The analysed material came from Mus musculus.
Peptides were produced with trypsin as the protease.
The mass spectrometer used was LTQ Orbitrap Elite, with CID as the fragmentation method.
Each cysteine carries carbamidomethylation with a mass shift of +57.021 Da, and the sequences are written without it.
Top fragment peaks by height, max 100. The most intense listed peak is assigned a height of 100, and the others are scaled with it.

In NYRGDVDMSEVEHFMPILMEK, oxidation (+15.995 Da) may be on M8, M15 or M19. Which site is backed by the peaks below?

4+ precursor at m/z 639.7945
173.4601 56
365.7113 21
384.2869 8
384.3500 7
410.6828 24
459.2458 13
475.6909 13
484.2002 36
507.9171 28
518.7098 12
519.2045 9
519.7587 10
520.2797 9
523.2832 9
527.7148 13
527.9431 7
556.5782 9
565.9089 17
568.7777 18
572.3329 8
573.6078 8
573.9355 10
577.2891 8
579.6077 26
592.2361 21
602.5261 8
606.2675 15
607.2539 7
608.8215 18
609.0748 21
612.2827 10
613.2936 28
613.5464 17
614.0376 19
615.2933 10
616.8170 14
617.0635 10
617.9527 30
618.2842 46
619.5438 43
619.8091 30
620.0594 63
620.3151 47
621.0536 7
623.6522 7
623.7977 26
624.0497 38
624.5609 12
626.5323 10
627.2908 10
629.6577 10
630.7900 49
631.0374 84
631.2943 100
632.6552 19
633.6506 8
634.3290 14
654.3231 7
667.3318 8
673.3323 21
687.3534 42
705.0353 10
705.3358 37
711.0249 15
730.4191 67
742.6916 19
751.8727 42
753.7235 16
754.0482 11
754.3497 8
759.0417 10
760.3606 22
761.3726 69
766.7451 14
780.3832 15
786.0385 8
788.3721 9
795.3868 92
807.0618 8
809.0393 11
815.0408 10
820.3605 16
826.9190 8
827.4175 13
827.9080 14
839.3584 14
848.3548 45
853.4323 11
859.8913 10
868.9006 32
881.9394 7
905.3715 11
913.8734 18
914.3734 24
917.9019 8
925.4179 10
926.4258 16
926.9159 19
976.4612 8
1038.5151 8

The modification is on M8: NYRGDVDM[Oxidation]SEVEHFMPILMEK. The fragment evidence, y12^2 at 751.8727, y13^2 at 795.3868 and b14^2 at 848.3548, agrees with M8 but not with M15. Looking at y6 at 730.4191, y13^2 at 795.3868 and b14^2 at 848.3548, the match is with M8, not with M19.

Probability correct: 0.99
Ion assignments: 365.7113 y6^2; 410.6828 b7^2; 475.6909 b8-NH3^2; 484.2002 b8^2; 518.7098 b9-H2O^2; 519.2045 b9-NH3^2; 520.2797 y4; 527.7148 b9^2; 565.9089 b14^3; 579.6077 y14^3; 592.2361 b10^2; 606.2675 b5; 617.9527 y15^3; 618.2842 y15^3 isotope; 623.7977 parent-CH4SO^4; 624.0497 parent-CH4SO^4 isotope; 687.3534 y11^2; 705.3358 b6; 730.4191 y6; 751.8727 y12^2; 760.3606 y19^3; 795.3868 y13^2; 820.3605 b7; 839.3584 b14-H2O^2; 848.3548 b14^2; 859.8913 y14-H2O^2; 868.9006 y14^2; 905.3715 b15-NH3^2; 913.8734 b15^2; 914.3734 b15^2 isotope; 917.9019 y15-NH3^2; 926.4258 y15^2